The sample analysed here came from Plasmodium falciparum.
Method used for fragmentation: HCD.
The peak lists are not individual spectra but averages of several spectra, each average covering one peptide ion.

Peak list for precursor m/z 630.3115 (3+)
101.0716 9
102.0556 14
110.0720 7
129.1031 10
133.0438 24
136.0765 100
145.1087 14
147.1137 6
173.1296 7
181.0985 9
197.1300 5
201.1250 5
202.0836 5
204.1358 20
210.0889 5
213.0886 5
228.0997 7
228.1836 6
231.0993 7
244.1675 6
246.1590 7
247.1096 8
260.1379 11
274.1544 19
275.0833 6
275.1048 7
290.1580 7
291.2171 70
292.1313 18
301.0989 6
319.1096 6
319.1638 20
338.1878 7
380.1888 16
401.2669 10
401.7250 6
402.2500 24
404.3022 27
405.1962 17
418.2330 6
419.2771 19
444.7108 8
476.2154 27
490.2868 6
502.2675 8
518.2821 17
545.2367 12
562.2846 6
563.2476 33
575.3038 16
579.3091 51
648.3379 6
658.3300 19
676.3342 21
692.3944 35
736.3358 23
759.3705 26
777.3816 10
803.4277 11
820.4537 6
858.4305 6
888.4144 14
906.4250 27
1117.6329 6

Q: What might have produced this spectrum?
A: [iTRAQ4plex]-ESDSLTEYQLC[Carbamidomethyl]QK[iTRAQ4plex]
Assignment confidence: 0.99
Also possible: n/a

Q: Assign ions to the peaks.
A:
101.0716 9 Imm-Q
102.0556 14 Imm-E
110.0720 7 n/a
129.1031 10 n/a
133.0438 24 Imm-C(cam)
136.0765 100 Imm-Y
145.1087 14 cleaved tag
147.1137 6 n/a
173.1296 7 internal SL-28
181.0985 9 n/a
197.1300 5 n/a
201.1250 5 internal SL
202.0836 5 n/a
204.1358 20 n/a
210.0889 5 n/a
213.0886 5 internal TE-18
228.0997 7 n/a
228.1836 6 n/a
231.0993 7 internal TE
244.1675 6 n/a
246.1590 7 a1
247.1096 8 n/a
260.1379 11 n/a
274.1544 19 b1
275.0833 6 n/a
275.1048 7 n/a
290.1580 7 y3^2+
291.2171 70 y1
292.1313 18 internal YQ
301.0989 6 n/a
319.1096 6 n/a
319.1638 20 n/a
338.1878 7 y4-17^2+
380.1888 16 n/a
401.2669 10 y2-18
401.7250 6 n/a
402.2500 24 y2-17
404.3022 27 n/a
405.1962 17 n/a
418.2330 6 n/a
419.2771 19 y2
444.7108 8 n/a
476.2154 27 b3
490.2868 6 n/a
502.2675 8 n/a
518.2821 17 n/a
545.2367 12 b4-18
562.2846 6 y3-17
563.2476 33 b4
575.3038 16 n/a
579.3091 51 y3
648.3379 6 a5
658.3300 19 n/a
676.3342 21 b5
692.3944 35 y4
736.3358 23 n/a
759.3705 26 b6-18
777.3816 10 b6
803.4277 11 y5-17
820.4537 6 y5
858.4305 6 n/a
888.4144 14 b7-18
906.4250 27 b7
1117.6329 6 n/a

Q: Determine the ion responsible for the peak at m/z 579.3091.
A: At m/z 579.3091 the ion is y3, which denotes the last 3 residues (CQK), charge 1+.

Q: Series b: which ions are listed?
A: b1, b3, b4, b5, b6 and b7.

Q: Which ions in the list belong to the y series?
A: y1, y2, y3, y4 and y5.